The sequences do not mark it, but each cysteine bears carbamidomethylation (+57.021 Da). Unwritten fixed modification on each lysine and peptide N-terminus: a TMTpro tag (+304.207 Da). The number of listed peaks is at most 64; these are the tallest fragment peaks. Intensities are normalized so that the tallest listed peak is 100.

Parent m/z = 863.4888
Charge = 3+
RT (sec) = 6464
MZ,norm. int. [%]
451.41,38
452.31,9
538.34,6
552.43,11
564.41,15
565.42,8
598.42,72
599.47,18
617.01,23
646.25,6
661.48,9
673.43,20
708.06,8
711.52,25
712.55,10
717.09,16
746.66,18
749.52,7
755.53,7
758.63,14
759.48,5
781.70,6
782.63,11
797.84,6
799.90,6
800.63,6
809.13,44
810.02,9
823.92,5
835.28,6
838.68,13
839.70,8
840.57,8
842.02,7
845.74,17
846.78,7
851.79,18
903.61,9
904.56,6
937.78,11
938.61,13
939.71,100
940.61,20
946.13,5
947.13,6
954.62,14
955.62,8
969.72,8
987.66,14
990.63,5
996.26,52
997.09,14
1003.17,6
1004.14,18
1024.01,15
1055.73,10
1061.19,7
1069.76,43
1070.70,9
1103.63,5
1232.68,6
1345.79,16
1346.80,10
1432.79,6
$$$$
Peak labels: 451.41: y1 +K, 598.42: y2 +F, 711.52: y3 +I, 840.57: y4 +E, 954.62: y5 +N, 1055.73: y6 +T, 799.90: y11²⁺, 990.63: b6, 1103.63: b7 +L, 552.43: b7²⁺, 1232.68: b8 +E, 617.01: b8²⁺, 1345.79: b9 +L, 673.43: b9²⁺, 1432.79: b10 +S, 717.09: b10²⁺, 939.71: b14²⁺, 996.26: b15²⁺ +I, 1069.76: b16²⁺ +F, 708.06: b10-H2O²⁺, 758.63: b11-H2O²⁺, 809.13: b12-H2O²⁺, 452.31: y1+i, 599.47: y2+i, 712.55: y3+i, 955.62: y5+i, 1346.80: b9+i
Proposed sequence: ALCLDLLELSTTNEIFK (confidence 99%)
Molecular formula: C104[13C]14H196N22[15N]4O35S
Calculated monoisotopic mass: 2587.4428 Da
Precursor mass error: +0.7 ppm
Explained intensity: 62%
Bonds covered: 11 of 16
Protein match: Utrophin (UTRN, P46939)
Protein positions: 2875-2891
Taxon: Homo sapiens
Order not fixed by the main ion series: A1-L6

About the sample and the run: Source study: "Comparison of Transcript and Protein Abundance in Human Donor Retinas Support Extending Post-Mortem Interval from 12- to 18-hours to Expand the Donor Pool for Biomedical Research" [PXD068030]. Species of origin: Homo sapiens. Sample conditions: material: retina (macular punch inferior to fovea); mixed in multiplex: post-mortem interval 12 h and 18 h, 7 donors; fraction: high pH fraction 32% acetonitrile. The peptides result from digestion with trypsin. Instrument: Orbitrap Eclipse, CID. The fragment scans are low resolution (about ±0.5 m/z).